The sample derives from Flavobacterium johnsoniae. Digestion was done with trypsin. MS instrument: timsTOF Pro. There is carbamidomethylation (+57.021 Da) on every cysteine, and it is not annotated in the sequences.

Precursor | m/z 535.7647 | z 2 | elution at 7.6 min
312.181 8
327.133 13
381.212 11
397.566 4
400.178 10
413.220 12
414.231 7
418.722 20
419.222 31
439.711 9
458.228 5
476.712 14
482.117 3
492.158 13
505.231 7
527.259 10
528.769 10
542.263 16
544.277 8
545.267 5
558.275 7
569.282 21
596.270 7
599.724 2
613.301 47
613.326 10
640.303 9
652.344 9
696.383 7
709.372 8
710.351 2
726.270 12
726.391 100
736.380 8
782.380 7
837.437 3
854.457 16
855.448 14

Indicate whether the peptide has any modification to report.
Modifications to report: none.

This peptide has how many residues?
The peptide is 9 residues long.

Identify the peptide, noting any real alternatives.
DTQIAETHR
Estimated probability: 99%

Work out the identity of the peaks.
- y2, 312.181
- b3-H2O, 327.133
- y3, 413.220
- y7-H2O^2+, 418.722
- y7-NH3^2+, 419.222
- b8-H2O^2+, 439.711
- b4, 458.228
- parent-NH3^2+, 527.259
- y4, 542.263
- y5-NH3, 596.270
- y5, 613.301
- b6-H2O, 640.303
- y6-NH3, 709.372
- y6, 726.391
- y7-NH3, 837.437
- y7, 854.457

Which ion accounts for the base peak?
m/z 726.391 corresponds to y6, i.e. the last 6 residues (IAETHR), charge 1+.

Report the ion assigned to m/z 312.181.
That peak, m/z 312.181, is y2: the last 2 residues (HR), charge 1+.